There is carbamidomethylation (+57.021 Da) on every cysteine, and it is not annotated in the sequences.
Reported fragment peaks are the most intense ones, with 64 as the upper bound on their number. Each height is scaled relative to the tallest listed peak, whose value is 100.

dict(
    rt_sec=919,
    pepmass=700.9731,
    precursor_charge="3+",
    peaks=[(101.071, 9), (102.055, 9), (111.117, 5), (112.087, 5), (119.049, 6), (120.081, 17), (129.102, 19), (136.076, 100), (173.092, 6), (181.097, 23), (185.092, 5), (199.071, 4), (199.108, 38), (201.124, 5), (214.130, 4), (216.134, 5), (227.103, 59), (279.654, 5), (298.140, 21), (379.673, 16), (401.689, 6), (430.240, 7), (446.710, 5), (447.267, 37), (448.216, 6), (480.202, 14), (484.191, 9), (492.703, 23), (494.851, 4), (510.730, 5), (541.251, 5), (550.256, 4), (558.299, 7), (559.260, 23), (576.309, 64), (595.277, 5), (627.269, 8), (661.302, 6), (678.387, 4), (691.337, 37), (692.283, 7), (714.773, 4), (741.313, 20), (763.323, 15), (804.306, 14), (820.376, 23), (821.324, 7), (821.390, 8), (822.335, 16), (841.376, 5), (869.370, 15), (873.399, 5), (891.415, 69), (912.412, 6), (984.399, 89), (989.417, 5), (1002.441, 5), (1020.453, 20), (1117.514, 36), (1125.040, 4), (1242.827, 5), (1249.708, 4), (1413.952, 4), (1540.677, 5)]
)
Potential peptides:
1) YCRFNQDPEAEDEGRSK (prob. 0.99)
Modifications: only the fixed ones
Chemical formula: C86H129N27O33S
Calculated mass: 2099.8967 Da
Intensity explained: 80%
Taxon: Mus musculus
Measured neutral mass: 2099.897 Da
Matched peaks: imm(Y) at 136.076, b7+ at 984.399, y8+ at 891.415, y5+ at 576.309, int. PE at 227.103, int. PE-CO at 199.108, y6+ at 691.337, y4+ at 447.267, y10+ at 1117.514, y10++ at 559.260, b7++ at 492.703, y7+ at 820.376, int. PEA at 298.140, b5+ at 741.313, y9+ at 1020.453, y1-H2O+ at 129.102, imm(F) at 120.081, b6+ at 869.370, b3+ at 480.202, imm(E) at 102.055, imm(Q) at 101.071, b7-NH3++ at 484.191, b4+ at 627.269, y4-NH3+ at 430.240, y5-H2O+ at 558.299, y7-H2O++ at 401.689, y9-H2O+ at 1002.441, imm(R-NH3) at 112.087, a6+ at 841.376, y2-H2O+ at 216.134, y5-H2O++ at 279.654, y9++ at 510.730, y8-H2O+ at 873.399, y10-H2O++ at 550.256, int. GR at 214.130

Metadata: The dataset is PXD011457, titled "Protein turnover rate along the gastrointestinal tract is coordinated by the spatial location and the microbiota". Taxonomy: Mus musculus. Sample details: fraction: SAX fraction pH 3. Digestion was done with trypsin. Acquired with HCD fragmentation.